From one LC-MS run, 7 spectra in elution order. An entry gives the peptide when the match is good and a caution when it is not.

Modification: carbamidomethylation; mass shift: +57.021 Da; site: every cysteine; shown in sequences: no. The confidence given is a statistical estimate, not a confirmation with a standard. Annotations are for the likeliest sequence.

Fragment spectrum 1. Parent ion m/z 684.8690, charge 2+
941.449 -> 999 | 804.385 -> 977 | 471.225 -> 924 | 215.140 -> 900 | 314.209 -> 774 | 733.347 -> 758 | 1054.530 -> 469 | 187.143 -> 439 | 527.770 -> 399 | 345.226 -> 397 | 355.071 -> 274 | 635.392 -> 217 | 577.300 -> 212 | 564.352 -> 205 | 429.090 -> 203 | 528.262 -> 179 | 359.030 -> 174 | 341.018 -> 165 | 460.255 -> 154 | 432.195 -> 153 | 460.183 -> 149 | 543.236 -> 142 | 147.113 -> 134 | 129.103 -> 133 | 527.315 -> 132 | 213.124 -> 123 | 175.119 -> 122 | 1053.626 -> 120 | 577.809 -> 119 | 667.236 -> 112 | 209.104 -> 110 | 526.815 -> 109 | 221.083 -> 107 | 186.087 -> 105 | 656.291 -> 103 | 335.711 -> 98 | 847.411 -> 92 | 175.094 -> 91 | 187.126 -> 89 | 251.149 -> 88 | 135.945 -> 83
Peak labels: 175.12 -> y1 +R, 345.23 -> y3 +LG, 460.26 -> y4 +D, 733.35 -> y7 +GTD, 804.39 -> y8 +A, 941.45 -> y9 +H, 471.23 -> y9(2+), 1054.53 -> y10 +I, 527.77 -> y10(2+), 577.30 -> y11(2+) +V, 215.14 -> b2 +TL, 314.21 -> b3 +V, 564.35 -> b5 +IH, 635.39 -> b6 +A, 187.14 -> a2, 209.10 -> internal HA, 251.15 -> internal IH
ID: TLVIHAGTDDLGR isolated at M+1 (99%)
Monoisotopic mass: 1366.7205 Da | Protein: Superoxide dismutase [Cu-Zn] (sodC, Q877B5)

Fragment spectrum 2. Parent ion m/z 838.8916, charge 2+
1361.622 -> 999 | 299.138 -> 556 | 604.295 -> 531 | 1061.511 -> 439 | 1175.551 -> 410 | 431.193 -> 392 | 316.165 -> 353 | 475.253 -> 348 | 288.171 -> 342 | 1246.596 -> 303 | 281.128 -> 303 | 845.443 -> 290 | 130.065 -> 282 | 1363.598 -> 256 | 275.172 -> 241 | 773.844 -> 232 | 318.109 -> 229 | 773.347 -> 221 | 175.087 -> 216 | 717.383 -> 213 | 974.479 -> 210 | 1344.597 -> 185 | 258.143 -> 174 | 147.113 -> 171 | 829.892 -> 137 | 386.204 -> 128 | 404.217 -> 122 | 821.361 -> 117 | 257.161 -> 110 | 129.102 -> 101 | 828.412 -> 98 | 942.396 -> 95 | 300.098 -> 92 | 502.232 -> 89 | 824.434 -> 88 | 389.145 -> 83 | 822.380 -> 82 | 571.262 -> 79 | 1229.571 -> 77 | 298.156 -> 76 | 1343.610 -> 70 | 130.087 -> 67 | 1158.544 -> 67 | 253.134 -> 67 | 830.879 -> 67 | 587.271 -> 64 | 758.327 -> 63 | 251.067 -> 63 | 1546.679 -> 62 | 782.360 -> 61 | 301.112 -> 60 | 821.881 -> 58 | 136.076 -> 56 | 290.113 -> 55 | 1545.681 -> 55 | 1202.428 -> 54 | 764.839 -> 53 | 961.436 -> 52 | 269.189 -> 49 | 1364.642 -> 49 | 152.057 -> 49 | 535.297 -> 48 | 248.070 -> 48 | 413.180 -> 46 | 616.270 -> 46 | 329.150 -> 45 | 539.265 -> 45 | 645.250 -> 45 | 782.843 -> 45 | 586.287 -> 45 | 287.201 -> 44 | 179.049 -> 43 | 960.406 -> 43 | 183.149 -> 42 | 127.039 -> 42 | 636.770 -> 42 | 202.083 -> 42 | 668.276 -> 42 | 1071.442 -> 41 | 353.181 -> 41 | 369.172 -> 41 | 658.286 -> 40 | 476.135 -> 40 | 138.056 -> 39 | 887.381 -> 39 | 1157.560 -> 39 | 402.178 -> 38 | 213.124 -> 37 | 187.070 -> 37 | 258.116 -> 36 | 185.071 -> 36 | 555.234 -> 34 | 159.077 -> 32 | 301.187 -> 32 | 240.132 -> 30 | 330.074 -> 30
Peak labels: 147.11 -> y1 +K, 275.17 -> y2 +Q, 404.22 -> y3 +E, 475.25 -> y4 +A, 604.30 -> y5 +E, 717.38 -> y6 +I, 845.44 -> y7 +Q, 974.48 -> y8 +E, 1061.51 -> y9 +S, 1175.55 -> y10 +N, 1246.60 -> y11 +A, 1361.62 -> y12 +D, 782.36 -> y13(2+) +W[+15.9949], 316.17 -> b2 +LW[+15.9949], 431.19 -> b3 +D, 502.23 -> b4 +A, 616.27 -> b5 +N, 960.41 -> b8 +SEQ, 129.10 -> y1-18, 130.09 -> y1-17, 257.16 -> y2-18, 258.14 -> y2-17, 386.20 -> y3-18, 586.29 -> y5-18, 587.27 -> y5-17, 828.41 -> y7-17, 1157.56 -> y10-18, 1158.54 -> y10-17, 1229.57 -> y11-17, 1343.61 -> y12-18, 1344.60 -> y12-17, 1545.68 -> y13-18, 1546.68 -> y13-17, 773.35 -> y13-18(2+), 773.84 -> y13-17(2+), 298.16 -> b2-18, 413.18 -> b3-18, 942.40 -> b8-18, 288.17 -> a2, 829.89 -> parent-18(2+), 159.08 -> internal DA-28, 187.07 -> internal DA, 202.08 -> internal NS, 290.11 -> internal W[+15.9949]D-28, 301.11 -> internal DAN, 318.11 -> internal W[+15.9949]D, 389.15 -> internal W[+15.9949]DA
ID: LW[+15.9949]DANSEQIEAEQK (90%)
Monoisotopic mass: 1675.7689 Da | Error: -0.2 ppm | Protein: DNA, SC005 (AO090005000386, Q2USK9)

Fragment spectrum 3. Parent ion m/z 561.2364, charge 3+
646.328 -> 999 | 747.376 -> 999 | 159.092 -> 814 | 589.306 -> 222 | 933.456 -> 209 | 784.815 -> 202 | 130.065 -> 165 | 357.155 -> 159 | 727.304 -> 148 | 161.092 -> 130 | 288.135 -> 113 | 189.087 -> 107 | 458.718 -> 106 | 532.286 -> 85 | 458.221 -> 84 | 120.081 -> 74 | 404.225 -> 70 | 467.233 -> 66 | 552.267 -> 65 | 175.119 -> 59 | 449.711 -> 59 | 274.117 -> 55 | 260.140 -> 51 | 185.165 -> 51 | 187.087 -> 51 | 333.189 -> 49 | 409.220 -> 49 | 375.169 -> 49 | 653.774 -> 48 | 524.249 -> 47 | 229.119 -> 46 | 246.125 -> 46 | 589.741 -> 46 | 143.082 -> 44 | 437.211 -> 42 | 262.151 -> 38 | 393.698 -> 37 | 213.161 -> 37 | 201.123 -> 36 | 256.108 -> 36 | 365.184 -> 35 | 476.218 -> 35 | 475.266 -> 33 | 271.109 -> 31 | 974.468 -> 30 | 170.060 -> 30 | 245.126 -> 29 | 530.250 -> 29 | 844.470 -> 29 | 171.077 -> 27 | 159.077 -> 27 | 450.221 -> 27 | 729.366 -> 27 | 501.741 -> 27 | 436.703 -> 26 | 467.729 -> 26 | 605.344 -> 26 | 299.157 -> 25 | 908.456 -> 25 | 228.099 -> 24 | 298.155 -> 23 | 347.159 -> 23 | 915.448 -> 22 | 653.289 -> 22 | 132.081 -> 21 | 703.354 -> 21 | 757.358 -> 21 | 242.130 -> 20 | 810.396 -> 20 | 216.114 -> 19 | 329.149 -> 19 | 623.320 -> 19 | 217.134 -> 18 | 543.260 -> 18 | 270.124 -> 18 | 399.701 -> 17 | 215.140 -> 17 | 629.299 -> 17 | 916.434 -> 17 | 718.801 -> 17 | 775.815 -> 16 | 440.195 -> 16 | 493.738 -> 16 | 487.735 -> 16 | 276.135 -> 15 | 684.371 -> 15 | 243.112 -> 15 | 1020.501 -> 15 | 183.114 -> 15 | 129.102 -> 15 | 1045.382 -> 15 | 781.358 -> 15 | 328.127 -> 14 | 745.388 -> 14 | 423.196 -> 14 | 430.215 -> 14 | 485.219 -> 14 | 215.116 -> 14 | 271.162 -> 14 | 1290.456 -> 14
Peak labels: none
ID: no confident match

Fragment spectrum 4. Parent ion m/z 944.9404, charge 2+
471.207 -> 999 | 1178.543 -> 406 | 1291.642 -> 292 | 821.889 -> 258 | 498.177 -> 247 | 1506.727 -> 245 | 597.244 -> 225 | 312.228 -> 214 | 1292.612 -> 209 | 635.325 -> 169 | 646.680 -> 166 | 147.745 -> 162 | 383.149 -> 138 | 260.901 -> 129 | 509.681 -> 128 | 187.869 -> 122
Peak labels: 1178.54 -> y11, 1291.64 -> y12 +I, 821.89 -> y15(2+) +HDV, 383.15 -> b3 +NMH, 498.18 -> b4 +D, 597.24 -> b5 +V
ID: NMHDVIGNDGTVPSEFR isolated at M+1 (90%)
Monoisotopic mass: 1886.8581 Da | Protein: DNA, SC102 (AO090102000564, Q2UA33)

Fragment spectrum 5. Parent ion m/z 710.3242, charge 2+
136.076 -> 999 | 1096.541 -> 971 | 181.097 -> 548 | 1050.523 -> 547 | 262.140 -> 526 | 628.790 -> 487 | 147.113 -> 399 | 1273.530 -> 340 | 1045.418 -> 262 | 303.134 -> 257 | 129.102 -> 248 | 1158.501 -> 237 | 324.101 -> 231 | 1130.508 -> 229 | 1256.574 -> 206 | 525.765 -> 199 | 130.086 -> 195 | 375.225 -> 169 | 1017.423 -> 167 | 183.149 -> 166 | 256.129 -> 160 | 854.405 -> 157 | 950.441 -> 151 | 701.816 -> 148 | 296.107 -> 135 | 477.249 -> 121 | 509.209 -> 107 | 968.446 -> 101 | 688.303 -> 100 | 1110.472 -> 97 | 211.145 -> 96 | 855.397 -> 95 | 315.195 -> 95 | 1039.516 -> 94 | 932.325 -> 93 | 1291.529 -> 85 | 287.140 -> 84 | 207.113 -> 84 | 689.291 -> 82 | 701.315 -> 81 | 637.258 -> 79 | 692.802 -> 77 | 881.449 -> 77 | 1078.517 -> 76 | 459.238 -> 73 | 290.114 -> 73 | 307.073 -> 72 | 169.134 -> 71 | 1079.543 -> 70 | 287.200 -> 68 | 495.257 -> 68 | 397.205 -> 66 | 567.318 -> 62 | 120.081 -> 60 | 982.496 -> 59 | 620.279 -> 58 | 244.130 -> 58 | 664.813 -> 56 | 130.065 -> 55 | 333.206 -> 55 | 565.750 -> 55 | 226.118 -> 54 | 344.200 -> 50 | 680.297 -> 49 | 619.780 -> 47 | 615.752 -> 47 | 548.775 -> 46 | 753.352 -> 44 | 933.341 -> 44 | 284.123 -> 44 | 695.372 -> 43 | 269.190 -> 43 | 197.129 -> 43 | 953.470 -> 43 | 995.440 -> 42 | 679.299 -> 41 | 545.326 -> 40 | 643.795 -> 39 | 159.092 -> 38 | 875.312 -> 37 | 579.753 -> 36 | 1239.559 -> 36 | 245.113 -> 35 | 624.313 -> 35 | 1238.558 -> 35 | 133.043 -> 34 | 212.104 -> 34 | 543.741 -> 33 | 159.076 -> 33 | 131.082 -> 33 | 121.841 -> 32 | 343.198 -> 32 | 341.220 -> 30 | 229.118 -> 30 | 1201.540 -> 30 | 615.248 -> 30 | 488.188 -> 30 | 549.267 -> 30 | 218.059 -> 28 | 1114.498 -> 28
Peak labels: none
ID: unassigned

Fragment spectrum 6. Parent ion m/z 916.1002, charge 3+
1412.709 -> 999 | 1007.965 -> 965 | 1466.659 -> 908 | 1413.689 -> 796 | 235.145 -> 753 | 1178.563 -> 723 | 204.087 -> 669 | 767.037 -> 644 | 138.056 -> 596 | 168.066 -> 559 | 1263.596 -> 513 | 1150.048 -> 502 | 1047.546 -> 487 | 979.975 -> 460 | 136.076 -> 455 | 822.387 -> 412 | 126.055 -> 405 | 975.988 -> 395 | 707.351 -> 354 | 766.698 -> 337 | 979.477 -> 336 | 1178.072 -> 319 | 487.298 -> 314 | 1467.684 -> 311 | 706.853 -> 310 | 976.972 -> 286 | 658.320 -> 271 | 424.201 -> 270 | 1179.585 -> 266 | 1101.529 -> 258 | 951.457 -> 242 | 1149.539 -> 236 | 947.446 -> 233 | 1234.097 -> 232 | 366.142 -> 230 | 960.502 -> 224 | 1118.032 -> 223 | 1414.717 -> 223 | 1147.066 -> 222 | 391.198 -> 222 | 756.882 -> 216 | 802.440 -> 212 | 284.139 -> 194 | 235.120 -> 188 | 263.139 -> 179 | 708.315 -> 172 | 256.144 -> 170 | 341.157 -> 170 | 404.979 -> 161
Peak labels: 487.30 -> y4, 802.44 -> y7 +SID, 960.50 -> y9 +GT, 1047.55 -> y10 +S, 1178.56 -> y11 +M, 658.32 -> y12(2+) +H, 1412.71 -> y13 +P, 706.85 -> y13(2+), 979.48 -> y19(2+), 1007.97 -> y20(2+) +G, 1149.54 -> y22(2+) +PW, 1178.07 -> y23(2+) +G, 263.14 -> b2 +YV, 391.20 -> b3 +Q, 235.15 -> a2, 136.08 -> immonium Y, 707.35 -> y13(2+) 13C, 979.98 -> y19(2+) 13C, 1150.05 -> y22(2+) 13C
ID: YVQGPWGGGNAM[+15.9949]VPHMSGTSIDAQIR isolated at M+1 (90%)
Monoisotopic mass: 2744.2799 Da | Protein: Formate dehydrogenase (AO090701000046, Q2U9F8)

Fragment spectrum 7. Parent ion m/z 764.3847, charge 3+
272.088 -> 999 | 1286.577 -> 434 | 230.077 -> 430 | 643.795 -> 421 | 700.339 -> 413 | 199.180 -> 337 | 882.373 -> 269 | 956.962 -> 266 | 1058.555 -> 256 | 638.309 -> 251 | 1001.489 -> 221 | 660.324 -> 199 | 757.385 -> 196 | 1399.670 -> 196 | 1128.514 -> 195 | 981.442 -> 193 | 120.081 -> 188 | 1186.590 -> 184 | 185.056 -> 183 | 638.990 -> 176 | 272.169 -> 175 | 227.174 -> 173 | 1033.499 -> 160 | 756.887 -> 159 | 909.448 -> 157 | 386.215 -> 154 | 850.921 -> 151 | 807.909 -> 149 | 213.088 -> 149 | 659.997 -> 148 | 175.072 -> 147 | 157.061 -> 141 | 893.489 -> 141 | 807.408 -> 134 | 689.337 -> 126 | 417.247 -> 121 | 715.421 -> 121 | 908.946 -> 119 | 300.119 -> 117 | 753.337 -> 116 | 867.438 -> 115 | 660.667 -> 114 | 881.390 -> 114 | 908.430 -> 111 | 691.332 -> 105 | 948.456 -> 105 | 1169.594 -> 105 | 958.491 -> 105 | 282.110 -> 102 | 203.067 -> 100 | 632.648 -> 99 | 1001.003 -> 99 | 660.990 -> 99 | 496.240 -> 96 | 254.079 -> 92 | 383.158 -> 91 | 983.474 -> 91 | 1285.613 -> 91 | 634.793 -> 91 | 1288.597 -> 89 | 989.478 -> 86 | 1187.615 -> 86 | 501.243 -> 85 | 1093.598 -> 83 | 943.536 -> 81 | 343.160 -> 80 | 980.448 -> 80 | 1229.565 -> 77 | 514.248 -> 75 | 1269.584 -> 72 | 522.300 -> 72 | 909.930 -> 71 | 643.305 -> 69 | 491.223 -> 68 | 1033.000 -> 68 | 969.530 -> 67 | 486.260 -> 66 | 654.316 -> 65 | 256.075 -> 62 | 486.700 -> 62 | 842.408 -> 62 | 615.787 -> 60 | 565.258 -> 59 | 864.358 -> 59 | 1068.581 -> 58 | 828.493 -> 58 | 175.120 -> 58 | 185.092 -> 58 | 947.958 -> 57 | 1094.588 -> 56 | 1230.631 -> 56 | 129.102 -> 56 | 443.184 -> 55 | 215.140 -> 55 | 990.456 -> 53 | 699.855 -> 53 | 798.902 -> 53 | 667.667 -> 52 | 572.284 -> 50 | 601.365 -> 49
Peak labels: 175.12 -> y1 +R, 522.30 -> y4 +AYL, 893.49 -> y8, 1093.60 -> y10 +SI, 867.44 -> y16(2+), 989.48 -> y18(2+) +PM[+15.9949], 1033.00 -> y19(2+) +S, 227.17 -> b2 +II, 1285.61 -> b12, 643.31 -> b12(2+), 699.86 -> b13(2+) +I, 756.89 -> y14-17(2+), 1001.00 -> y19-64(2+), 199.18 -> a2, 757.39 -> y14-17(2+) 13C, 1033.50 -> y19(2+) 13C
ID: IISPM[+15.9949]GM[+15.9949]EGLHSIGNSLAYLR (40%)

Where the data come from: The study's record names Lathyrus oleraceus and Aspergillus oryzae RIB40. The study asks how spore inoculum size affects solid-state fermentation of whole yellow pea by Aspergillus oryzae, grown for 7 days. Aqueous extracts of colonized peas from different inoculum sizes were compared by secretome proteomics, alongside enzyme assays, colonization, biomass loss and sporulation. Aqueous extracts of colonized peas; SDC lysis, TCEP/CAA reduction-alkylation, Lys-C/trypsin digestion, C18 cleanup; nanoLC C18 85 min gradient, Orbitrap Exploris 480 DDA HCD, technical triplicates. Sample details: material: aqueous extract of colonized pea; time: 7 days; medium: whole yellow pea (solid-state fermentation). The proteins underwent trypsin digestion. Instrument of acquisition: Orbitrap Exploris 480.